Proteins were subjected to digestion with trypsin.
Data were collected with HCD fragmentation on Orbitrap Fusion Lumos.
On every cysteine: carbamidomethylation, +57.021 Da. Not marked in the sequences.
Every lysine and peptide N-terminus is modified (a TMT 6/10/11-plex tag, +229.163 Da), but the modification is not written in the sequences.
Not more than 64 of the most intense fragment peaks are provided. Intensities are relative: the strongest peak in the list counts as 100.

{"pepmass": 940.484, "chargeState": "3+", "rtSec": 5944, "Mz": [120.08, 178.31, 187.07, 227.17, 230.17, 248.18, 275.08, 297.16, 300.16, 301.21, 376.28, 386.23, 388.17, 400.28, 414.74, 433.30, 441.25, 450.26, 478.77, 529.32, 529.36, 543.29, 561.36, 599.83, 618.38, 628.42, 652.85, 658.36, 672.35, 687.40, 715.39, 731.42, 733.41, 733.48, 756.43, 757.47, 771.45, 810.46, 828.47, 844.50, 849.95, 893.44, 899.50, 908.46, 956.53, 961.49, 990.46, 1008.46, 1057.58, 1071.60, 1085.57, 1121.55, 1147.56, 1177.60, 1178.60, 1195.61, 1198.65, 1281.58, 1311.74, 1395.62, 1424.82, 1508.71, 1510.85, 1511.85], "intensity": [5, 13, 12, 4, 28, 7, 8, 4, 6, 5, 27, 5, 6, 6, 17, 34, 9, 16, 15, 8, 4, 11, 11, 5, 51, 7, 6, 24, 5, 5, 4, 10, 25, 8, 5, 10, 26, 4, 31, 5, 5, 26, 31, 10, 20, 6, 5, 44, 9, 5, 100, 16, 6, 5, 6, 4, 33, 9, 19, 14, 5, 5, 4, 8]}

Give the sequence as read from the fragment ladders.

At charge 3+, a precursor m/z of 940.484 gives a neutral mass of 2818.430 Da.

y series | from C-terminus | start H2O + H+ (19.018):
y1 376.28: +357.26 = K(+229.16)
y2 433.30: +57.02 = G
y3 561.36: +128.06 = Q
y4 618.38: +57.02 = G
y5 733.41: +115.03 = D
y6 893.44: +160.03 = C(+57.02)
y7 1008.46: +115.02 = D
y8 1121.55: +113.09 = L/I
y9 1281.58: +160.03 = C(+57.02)
y10 1395.62: +114.04 = N
y11 1508.71: +113.09 = L/I
The gap from the last y ion to the whole peptide (MH+) is 1310.73, which corresponds to residues not identified by this step

b series from the N-terminal end, starting value H+ (1.007):
b1 301.21: +300.20 = A with the terminal +229.16
b2 400.28: +99.07 = V
b3 529.32: +129.04 = E
b4 658.36: +129.04 = E
b5 771.45: +113.09 = L/I
b6 828.47: +57.02 = G
b7 899.50: +71.03 = A
b8 956.53: +57.03 = G
b9 1085.57: +129.04 = E
b10 1198.65: +113.08 = L/I
b11 1311.74: +113.09 = L/I
b12 1424.82: +113.08 = L/I

The peptide matched here is AVEELGAGEILLNCIDCDGQGK; its mass is calculated as 2818.425 Da. The steps do not tell L from I, so the letters chosen there are not shown by the ladders.

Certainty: confident
Peak labels: 187.07 -> int. GE, 227.17 -> int. IL, 230.17 -> cleaved tag, 275.08 -> int. NC, 300.16 -> int. ELG, 301.21 -> b1+, 376.28 -> y1+, 388.17 -> int. LNC, 400.28 -> b2+, 433.30 -> y2+, 529.32 -> b3+, 561.36 -> y3+, 618.38 -> y4+, 658.36 -> b4+, 715.39 -> y5-H2O+, 733.41 -> y5+, 771.45 -> b5+, 810.46 -> b6-H2O+, 828.47 -> b6+, 893.44 -> y6+, 899.50 -> b7+, 956.53 -> b8+, 990.46 -> y7-H2O+, 1008.46 -> y7+, 1057.58 -> a9+, 1085.57 -> b9+, 1121.55 -> y8+, 1198.65 -> b10+, 1281.58 -> y9+, 1311.74 -> b11+, 1395.62 -> y10+, 1424.82 -> b12+, 1508.71 -> y11+